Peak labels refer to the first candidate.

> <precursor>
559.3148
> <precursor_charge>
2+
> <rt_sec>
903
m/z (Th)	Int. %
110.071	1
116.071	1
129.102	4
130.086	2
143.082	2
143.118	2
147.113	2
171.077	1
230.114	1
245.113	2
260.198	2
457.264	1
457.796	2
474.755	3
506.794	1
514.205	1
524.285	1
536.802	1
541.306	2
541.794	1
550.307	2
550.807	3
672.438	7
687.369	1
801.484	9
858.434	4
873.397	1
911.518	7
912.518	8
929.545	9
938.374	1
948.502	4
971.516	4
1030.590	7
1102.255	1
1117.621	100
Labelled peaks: 147.113 is y1, 260.198 is y2, 672.438 is y6, 801.484 is y7, 929.545 is y8, 1030.590 is y9, 858.434 is b8, 971.516 is b9, 129.102 is y1-H2O, 130.086 is y1-NH3, 912.518 is y8-NH3, 506.794 is y9-H2O++, 171.077 is b2-H2O, 550.307 is precursor-H2O++, 550.807 is precursor-NH3++, 1117.621 is precursor
Plausible peptides:
  STQEGQKVLK: very high
Monoisotopic mass: 1116.6139 Da
Mass error: +1.0 ppm
From protein: Hyccin 2 (HYCC2, Q8IXS8)
Measured neutral mass: 1116.615 Da

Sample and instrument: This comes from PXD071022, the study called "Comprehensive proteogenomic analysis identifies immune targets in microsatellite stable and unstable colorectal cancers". In terms of species, the sample is from Homo sapiens. The sample: material: primary tumor tissue (colon); clinical group: colorectal adenocarcinoma; extract: HLA class I peptides (W6/32 immunoprecipitation). The workflow contained no protease digestion step. The spectra were recorded on Orbitrap Ascend.